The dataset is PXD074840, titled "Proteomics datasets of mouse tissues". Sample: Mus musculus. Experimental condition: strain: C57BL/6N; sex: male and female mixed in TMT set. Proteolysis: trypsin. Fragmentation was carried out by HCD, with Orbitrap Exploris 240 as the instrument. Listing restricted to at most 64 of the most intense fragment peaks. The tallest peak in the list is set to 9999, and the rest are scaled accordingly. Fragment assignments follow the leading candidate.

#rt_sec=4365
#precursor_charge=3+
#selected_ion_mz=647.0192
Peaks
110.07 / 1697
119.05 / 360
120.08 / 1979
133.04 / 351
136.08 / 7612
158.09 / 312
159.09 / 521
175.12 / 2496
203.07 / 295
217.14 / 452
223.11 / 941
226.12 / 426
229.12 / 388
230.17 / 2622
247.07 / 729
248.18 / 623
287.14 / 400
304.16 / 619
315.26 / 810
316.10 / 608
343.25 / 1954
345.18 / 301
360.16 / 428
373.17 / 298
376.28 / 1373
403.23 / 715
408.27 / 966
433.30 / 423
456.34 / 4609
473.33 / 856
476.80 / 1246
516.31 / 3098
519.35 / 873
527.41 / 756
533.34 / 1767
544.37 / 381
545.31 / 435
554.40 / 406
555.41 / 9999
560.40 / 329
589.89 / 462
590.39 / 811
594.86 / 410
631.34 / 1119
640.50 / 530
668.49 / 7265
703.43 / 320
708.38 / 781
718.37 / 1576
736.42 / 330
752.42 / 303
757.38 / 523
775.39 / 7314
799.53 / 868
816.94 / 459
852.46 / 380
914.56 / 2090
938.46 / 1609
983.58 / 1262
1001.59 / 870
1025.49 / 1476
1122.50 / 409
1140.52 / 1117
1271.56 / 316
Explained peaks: 175.12 is y1, 304.16 is y2, 403.23 is y3, 516.31 is y4, 631.34 is y5, 718.37 is y6, 775.39 is y7, 938.46 is y8, 1025.49 is y9, 1140.52 is y10, 1271.56 is y11, 343.25 is b1, 456.34 is b2, 555.41 is b3, 668.49 is b4, 799.53 is b5, 914.56 is b6, 1001.59 is b7, 158.09 is y1-NH3, 287.14 is y2-NH3, 757.38 is y7-H2O, 1122.50 is y10-H2O, 983.58 is b7-H2O, 315.26 is a1, 527.41 is a3, 640.50 is a4, 203.07 is int(DS), 229.12 is int(DL), 247.07 is int(MD), 360.16 is int(IMD), 373.17 is int(GSDL), 136.08 is immonium Y, 230.17 is whole tag
Peptide candidates:
1) (tmt)-IIVIMDSYGSDLVER 0.99
Elemental formula: C83[13C]4H144N19[15N]O27S | Monoisotopic mass: 1938.0335 Da | Error: +1.2 ppm | Intensity explained: 76% | Organism: Mus musculus | Stretches of unproven order: none